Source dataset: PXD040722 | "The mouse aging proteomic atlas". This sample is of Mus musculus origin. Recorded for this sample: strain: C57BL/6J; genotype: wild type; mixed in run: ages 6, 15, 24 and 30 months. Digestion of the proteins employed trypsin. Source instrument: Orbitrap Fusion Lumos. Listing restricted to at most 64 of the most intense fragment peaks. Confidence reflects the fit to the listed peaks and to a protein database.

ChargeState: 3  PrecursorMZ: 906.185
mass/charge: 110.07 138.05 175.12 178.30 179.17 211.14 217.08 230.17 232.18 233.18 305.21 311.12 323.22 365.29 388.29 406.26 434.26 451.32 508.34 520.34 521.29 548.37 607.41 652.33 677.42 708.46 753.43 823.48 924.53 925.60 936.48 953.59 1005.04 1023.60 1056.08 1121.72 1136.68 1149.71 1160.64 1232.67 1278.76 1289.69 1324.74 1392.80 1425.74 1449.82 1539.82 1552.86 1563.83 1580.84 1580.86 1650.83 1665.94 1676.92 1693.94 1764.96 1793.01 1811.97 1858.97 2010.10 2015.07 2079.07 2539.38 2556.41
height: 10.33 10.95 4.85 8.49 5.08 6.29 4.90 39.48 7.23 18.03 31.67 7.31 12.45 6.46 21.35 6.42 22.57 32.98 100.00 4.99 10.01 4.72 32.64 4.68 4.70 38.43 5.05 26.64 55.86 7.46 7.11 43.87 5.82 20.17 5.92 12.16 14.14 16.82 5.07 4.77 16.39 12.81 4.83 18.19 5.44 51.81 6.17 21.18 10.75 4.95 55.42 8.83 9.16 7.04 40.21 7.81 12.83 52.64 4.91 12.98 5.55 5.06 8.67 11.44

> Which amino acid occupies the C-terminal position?
Lysine, written K.

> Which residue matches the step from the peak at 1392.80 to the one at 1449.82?
Delta = 57.02; match: glycine (G) (residue mass 57.02).

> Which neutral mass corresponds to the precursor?
Multiplying (m/z − 1.00728) by 3 gives a neutral mass of 2715.533 Da.

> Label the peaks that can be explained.
y1 451.32, y2 508.34, y3 607.41, y4 708.46, y5 823.48, y6 924.53, y7 1023.60, y8 1136.68, y10 1324.74, b1 434.26, b2 521.29, b3 953.59, b5 1149.71, b6 1278.76, b7 1392.80, b8 1449.82, b9 1580.86, b10 1693.94, b11 1793.01, b13^2+ 1005.04, b9-NH3 1563.83, b10-NH3 1676.92, a1 406.26, a3 925.60, a5 1121.72, a9 1552.86, a10 1665.94, int. TD 217.08, int. SK[+304.2071] 520.34, intact tag 305.21

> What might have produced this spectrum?
* [+304.2071]-ESK[+304.2071]PVENGMLVTDTVGK[+304.2071]: 0.99

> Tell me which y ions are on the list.
y1, y2, y3, y4, y5, y6, y7, y8 and y10.

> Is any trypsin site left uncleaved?
No.

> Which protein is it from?
Multidrug resistance-associated protein 1 (Abcc1, O35379), residues 889 to 905.